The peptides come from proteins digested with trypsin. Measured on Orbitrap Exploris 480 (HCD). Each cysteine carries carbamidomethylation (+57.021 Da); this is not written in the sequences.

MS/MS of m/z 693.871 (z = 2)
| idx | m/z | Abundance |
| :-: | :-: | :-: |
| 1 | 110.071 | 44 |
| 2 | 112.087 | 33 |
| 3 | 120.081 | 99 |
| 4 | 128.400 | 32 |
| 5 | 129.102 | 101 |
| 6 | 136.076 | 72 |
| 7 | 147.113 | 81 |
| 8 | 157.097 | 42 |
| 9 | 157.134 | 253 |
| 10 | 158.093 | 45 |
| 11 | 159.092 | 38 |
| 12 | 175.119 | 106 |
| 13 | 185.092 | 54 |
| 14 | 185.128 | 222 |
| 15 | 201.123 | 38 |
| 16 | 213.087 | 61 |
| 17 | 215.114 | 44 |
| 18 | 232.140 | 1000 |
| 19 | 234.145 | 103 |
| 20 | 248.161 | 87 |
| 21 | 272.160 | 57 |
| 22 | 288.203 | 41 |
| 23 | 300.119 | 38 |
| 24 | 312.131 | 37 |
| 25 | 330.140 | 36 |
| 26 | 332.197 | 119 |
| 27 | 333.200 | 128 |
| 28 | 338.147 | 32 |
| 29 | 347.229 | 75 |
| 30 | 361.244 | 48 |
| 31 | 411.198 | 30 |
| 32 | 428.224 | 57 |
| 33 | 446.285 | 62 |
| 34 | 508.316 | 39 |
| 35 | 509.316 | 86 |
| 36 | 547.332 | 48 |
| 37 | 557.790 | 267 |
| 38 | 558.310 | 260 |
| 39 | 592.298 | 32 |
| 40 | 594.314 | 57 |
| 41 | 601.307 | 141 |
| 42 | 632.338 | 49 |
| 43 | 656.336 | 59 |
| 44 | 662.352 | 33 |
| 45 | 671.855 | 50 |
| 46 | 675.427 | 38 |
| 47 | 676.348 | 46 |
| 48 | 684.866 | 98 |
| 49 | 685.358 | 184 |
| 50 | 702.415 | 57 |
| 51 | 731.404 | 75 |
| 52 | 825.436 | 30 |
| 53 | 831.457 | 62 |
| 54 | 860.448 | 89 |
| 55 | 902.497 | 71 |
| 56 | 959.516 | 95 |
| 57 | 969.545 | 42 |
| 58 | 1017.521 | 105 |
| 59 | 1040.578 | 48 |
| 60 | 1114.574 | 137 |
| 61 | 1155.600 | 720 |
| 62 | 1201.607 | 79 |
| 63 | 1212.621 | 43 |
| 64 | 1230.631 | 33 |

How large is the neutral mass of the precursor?
With 1.00728 as the proton mass, (m/z − 1.00728) × 2 = 1385.727 Da.

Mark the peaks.
y1 +R	175.12
y2 +G	232.14
y6	632.34
y7 +V	731.40
y8 +E	860.45
y9 +V	959.52
y10++ +R	558.31
b2 +VG	157.10
b4 +DR	428.22
b6 +VE	656.34
b9 +VTL	969.55
b10 +A	1040.58
b11 +D	1155.60
b12 +G	1212.62
y1-NH3	158.09
y2-NH3	215.11
y3-NH3	330.14
b4-NH3	411.20
a2	129.10
p-H2O++	684.87
p-NH3++	685.36
int(LA-CO)	157.13
int(LA)	185.13
int(VT)	201.12
immonium R-NH3	112.09

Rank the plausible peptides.
1. VGDRVEVTLADGR (0.99)